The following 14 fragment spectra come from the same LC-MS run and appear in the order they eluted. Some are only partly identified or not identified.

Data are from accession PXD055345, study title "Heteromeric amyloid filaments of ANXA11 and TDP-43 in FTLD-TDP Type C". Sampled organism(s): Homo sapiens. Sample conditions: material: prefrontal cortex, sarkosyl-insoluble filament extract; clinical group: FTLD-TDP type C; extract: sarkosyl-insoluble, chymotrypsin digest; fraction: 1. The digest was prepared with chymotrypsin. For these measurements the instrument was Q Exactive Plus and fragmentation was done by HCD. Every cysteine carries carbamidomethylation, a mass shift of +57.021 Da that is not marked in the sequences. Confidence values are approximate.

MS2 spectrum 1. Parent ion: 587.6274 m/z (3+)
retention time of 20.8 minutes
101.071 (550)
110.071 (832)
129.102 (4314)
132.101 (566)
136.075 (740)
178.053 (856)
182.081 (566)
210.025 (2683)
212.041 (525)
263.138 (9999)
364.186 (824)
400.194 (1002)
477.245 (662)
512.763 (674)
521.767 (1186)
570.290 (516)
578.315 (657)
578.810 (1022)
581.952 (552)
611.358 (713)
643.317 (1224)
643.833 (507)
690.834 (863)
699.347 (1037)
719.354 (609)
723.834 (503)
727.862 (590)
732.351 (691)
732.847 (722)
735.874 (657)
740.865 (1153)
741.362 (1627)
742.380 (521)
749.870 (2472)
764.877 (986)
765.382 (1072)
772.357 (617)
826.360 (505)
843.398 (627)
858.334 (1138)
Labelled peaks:
101.071  Q immonium
263.138  y2
364.186  y3
400.194  b4
581.952  precursor-NH3+++
643.317  b6
690.834  b13-NH3++
699.347  b13++
740.865  b14-H2O++
741.362  b14-NH3++
742.380  b7
749.870  b14++
Call: RGADKDVKNNNGQTPF
Chance of being right: 90%

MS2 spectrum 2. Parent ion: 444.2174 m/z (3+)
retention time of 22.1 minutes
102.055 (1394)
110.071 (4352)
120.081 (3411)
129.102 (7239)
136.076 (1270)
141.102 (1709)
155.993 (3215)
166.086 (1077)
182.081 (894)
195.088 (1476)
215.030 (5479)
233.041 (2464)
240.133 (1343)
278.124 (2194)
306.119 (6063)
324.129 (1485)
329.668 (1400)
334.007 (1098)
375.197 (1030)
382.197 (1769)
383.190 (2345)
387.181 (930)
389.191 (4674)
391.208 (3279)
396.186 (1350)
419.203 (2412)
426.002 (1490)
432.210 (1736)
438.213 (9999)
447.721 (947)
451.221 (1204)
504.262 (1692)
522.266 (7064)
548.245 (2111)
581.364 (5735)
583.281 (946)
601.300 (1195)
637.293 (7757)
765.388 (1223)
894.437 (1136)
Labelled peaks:
102.055  a1
110.071  H immonium
120.081  F immonium
166.086  y1
195.088  internal GH
306.119  b3-H2O
324.129  b3
382.197  y9+++
396.186  b7-H2O++
419.203  b4-H2O
438.213  precursor-H2O+++
447.721  y7++
504.262  y8++
522.266  y4
548.245  b5-H2O
583.281  b10++
601.300  y10++
637.293  y5
765.388  y6
894.437  y7
Call: EGHIEKDAREF
Chance of being right: 99%

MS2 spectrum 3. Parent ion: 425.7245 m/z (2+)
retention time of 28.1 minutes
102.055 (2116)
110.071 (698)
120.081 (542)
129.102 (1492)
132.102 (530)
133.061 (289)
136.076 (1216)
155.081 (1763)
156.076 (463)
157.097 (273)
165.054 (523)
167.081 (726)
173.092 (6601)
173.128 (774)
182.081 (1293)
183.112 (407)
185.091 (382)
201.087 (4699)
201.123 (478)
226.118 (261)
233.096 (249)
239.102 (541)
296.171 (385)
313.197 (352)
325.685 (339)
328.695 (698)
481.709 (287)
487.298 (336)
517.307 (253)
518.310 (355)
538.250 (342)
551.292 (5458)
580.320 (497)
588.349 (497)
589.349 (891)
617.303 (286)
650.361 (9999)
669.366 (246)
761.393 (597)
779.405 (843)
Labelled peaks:
102.055  E immonium
129.102  internal VG-CO
136.076  Y immonium
157.097  internal VG
173.092  a2
182.081  y1
201.087  b2
239.102  y2
313.197  internal VGR
325.685  y6++
551.292  y5
650.361  y6
669.366  b7
761.393  y7-H2O
779.405  y7
Call: AEVGRVGY
Chance of being right: 99%

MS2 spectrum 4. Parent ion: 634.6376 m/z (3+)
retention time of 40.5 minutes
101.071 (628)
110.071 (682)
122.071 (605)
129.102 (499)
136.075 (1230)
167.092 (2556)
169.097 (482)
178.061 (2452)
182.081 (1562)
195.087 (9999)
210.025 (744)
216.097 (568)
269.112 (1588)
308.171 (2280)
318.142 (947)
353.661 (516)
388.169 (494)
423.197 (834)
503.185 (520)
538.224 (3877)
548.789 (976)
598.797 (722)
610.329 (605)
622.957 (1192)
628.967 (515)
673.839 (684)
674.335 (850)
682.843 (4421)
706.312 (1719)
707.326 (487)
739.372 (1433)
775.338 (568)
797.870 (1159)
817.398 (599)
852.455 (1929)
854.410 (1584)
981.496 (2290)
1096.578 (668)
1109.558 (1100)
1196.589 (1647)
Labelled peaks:
101.071  Q immonium
110.071  H immonium
136.075  Y immonium
167.092  a2
169.097  internal PA
182.081  y1
195.087  b2
216.097  internal SQ
269.112  y2
308.171  b3
318.142  b6++
353.661  b7++
388.169  b8-H2O++
423.197  b4
538.224  b5
598.797  y10++
610.329  y5
673.839  y12-H2O++
674.335  y12-NH3++
682.843  y12++
706.312  b7
739.372  y6
775.338  b8-H2O
797.870  y14++
817.398  b15++
852.455  y7
854.410  y15++
981.496  y8
1109.558  y9
1196.589  y10
Call: GHLDDPASQEIERGKSY
Chance of being right: 99%

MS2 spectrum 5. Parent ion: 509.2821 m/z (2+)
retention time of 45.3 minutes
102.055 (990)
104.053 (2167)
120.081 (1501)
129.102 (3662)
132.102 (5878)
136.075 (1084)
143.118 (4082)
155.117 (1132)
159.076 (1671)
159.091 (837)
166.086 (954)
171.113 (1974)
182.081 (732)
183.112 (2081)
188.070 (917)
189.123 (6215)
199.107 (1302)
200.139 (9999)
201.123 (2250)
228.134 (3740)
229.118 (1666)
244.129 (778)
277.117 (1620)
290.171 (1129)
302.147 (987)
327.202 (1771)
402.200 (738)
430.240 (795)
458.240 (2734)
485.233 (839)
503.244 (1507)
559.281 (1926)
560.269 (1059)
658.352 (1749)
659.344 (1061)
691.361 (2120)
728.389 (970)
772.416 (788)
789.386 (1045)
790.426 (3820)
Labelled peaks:
132.102  y1
159.076  internal SA
171.113  y2-H2O
189.123  y2
200.139  a2
228.134  b2
244.129  internal KD
290.171  y3
327.202  b3
402.200  internal KDSA
691.361  y7
728.389  b7
772.416  y8-H2O
790.426  y8
Call: NLVKDSATGL
Chance of being right: 99%

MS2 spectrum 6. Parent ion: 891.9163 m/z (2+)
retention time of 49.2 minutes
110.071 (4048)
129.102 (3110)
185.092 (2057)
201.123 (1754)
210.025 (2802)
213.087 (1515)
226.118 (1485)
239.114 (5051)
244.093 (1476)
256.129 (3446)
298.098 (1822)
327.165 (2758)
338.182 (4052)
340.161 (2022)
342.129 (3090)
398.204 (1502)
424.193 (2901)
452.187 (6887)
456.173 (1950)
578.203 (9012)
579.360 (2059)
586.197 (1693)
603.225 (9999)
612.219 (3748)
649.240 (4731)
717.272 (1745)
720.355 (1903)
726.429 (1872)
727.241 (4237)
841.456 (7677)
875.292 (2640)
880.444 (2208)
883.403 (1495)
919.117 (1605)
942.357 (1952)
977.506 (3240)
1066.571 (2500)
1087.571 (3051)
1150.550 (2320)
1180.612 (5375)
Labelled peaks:
110.071  H immonium
239.114  b2
244.093  y2-H2O
338.182  b3
340.161  internal PQN
342.129  internal PDE
456.173  internal NPDE
579.360  b5
586.197  y5-NH3
603.225  y5
717.272  y6
726.429  b6
841.456  b7
883.403  precursor-NH3++
1066.571  b9
1180.612  b10
Call: THVKIFDPQNPDENE
Chance of being right: 99%

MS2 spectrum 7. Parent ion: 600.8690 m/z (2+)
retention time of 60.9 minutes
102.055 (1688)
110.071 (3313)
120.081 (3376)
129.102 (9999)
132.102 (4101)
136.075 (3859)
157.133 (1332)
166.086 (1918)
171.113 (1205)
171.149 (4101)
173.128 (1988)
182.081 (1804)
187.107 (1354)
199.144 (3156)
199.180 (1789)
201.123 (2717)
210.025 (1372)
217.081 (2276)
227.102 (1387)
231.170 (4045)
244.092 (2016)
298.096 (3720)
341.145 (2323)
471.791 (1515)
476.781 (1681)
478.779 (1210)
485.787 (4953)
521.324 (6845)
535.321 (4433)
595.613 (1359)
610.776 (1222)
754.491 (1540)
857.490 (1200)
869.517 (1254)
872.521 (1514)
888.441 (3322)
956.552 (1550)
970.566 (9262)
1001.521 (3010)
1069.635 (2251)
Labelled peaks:
102.055  E immonium
132.102  y1
173.128  a2
201.123  b2
231.170  y2
476.781  b9-H2O++
485.787  b9++
535.321  b10++
754.491  b7
872.521  y8
970.566  b9
1069.635  b10
Call: LSKVRGISEVL
Chance of being right: 99%

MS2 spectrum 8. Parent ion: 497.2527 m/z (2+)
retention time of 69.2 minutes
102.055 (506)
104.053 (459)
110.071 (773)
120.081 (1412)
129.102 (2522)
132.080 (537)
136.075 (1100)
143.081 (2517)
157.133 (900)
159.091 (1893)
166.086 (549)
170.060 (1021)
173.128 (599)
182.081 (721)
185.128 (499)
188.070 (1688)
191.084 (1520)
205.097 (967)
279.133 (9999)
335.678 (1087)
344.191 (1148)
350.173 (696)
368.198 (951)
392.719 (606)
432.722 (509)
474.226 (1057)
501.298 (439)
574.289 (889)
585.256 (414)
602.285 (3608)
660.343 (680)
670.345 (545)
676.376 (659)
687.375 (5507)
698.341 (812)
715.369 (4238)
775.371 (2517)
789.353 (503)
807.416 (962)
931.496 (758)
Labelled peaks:
104.053  M immonium
136.075  Y immonium
159.091  W immonium
182.081  y1
279.133  y2
474.226  b3
574.289  a4
585.256  b4-NH3
602.285  b4
676.376  y5
687.375  a5
698.341  b5-NH3
715.369  b5
807.416  y6
Call: WMRQIPY
Chance of being right: 99%

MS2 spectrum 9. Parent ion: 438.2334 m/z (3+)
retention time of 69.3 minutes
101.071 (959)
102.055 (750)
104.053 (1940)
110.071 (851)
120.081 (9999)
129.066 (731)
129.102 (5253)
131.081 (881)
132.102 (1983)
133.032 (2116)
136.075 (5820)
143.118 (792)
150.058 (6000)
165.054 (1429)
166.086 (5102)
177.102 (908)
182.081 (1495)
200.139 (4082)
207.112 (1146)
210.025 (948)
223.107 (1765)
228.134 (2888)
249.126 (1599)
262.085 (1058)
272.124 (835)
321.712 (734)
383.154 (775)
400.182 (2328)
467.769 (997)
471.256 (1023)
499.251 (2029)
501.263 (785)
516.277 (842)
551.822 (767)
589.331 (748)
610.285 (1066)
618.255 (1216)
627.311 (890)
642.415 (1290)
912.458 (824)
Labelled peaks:
101.071  Q immonium
120.081  F immonium
136.075  Y immonium
166.086  y1
223.107  y2
501.263  b5
610.285  y5-NH3
627.311  y5
Call: KSDGIKGLYQGF
Chance of being right: 90%

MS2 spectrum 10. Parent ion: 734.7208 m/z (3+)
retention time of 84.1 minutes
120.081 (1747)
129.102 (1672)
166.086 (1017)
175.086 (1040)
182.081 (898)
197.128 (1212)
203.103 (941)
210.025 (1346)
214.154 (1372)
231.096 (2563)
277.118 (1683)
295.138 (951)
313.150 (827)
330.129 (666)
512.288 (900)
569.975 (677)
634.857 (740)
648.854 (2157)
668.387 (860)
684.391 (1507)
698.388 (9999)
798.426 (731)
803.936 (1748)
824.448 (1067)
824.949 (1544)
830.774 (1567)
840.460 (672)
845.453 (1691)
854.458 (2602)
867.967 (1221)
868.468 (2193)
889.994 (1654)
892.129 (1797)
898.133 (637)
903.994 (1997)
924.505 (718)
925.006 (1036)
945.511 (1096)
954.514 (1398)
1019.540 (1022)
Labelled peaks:
120.081  F immonium
166.086  y1
197.128  internal VP
203.103  internal TE-CO
231.096  internal TE
277.118  y2-H2O
295.138  internal PNT-H2O
313.150  internal PNT
512.288  b9++
648.854  b12++
698.388  b13++
803.936  b15++
845.453  b16-H2O++
854.458  b16++
903.994  b17++
945.511  b18-H2O++
954.514  b18++
Call: RPTQVGRLDSSVVPNTVTEF
Chance of being right: 90%

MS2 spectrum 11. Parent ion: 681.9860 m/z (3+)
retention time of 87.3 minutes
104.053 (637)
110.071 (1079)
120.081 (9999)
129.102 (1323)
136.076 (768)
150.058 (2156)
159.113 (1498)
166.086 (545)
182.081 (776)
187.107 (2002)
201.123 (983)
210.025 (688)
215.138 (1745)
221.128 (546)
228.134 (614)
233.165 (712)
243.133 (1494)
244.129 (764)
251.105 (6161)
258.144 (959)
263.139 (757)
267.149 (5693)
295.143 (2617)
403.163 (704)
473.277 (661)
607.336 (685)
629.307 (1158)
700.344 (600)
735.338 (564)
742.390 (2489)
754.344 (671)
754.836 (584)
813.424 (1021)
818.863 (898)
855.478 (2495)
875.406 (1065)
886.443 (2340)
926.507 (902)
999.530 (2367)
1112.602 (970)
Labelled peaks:
110.071  H immonium
120.081  F immonium
136.076  Y immonium
182.081  y1
244.129  internal SGV
263.139  y2-H2O
267.149  a2
295.143  b2
754.344  y13++
818.863  y14++
875.406  y15++
Call: FFIEVECSNKDLHSGVY
Chance of being right: 90%

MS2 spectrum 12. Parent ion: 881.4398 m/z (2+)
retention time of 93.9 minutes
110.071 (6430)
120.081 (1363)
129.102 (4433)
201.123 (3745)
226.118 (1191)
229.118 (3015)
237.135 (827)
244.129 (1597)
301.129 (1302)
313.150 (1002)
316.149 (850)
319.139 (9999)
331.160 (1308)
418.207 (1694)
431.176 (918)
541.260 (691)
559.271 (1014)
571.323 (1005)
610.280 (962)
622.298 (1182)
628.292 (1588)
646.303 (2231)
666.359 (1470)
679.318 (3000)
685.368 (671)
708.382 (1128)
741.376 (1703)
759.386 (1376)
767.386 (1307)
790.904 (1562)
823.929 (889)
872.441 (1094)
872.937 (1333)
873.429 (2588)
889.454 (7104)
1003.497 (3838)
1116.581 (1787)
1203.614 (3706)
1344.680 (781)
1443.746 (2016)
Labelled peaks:
110.071  H immonium
120.081  F immonium
201.123  a2
229.118  b2
237.135  internal VH
244.129  internal DK
301.129  y2-H2O
313.150  internal SDK-H2O
316.149  b3
319.139  y2
331.160  internal SDK
418.207  y3
431.176  b4
541.260  b5-H2O
559.271  b5
571.323  internal PLGGFV
622.298  y5
628.292  b6-H2O
646.303  b6
666.359  y12++
679.318  y6
741.376  b7-H2O
759.386  b7
767.386  y14++
790.904  b15++
823.929  y15++
872.441  precursor-H2O++
872.937  precursor-NH3++
873.429  b8
889.454  y8
1003.497  y9
1116.581  y10
1203.614  y11
1344.680  b13
1443.746  b14
Call: DLSDKSINPLGGFVHY
Chance of being right: 99%

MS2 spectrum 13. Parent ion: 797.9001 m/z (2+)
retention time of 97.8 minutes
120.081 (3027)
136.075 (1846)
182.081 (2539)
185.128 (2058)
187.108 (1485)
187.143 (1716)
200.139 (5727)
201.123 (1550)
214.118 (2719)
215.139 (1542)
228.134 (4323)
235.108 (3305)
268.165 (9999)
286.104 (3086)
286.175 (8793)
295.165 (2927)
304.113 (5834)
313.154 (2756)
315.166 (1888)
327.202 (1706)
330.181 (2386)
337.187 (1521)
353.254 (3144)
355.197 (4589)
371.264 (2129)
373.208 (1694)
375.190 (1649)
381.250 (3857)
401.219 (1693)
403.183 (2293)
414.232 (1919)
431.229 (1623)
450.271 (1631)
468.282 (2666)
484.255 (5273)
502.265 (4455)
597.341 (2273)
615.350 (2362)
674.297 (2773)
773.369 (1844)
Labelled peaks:
136.075  Y immonium
182.081  y1
286.104  b3-H2O
295.165  y2
304.113  b3
375.190  a4
403.183  b4
674.297  b7
773.369  b8
Call: STDVEAAVNSLVNLY
Chance of being right: 90%

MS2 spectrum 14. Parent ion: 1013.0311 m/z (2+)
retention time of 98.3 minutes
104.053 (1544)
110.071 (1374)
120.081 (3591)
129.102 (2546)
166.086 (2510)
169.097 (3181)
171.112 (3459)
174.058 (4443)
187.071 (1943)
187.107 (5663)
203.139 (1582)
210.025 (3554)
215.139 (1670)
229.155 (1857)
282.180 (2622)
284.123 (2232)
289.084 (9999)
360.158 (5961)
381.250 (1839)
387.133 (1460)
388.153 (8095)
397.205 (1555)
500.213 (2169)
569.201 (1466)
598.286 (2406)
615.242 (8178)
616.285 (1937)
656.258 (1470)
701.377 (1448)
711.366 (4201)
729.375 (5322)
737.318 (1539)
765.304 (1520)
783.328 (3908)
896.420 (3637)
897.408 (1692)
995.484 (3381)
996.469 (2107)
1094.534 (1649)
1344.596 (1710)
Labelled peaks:
203.139  y2
215.139  a2
598.286  b7-H2O
616.285  b7
711.366  b8-H2O
729.375  b8
Call: ELSSAAGLPCEIDPALVVAL
Chance of being right: 60%
Could also be: something unlisted, 40%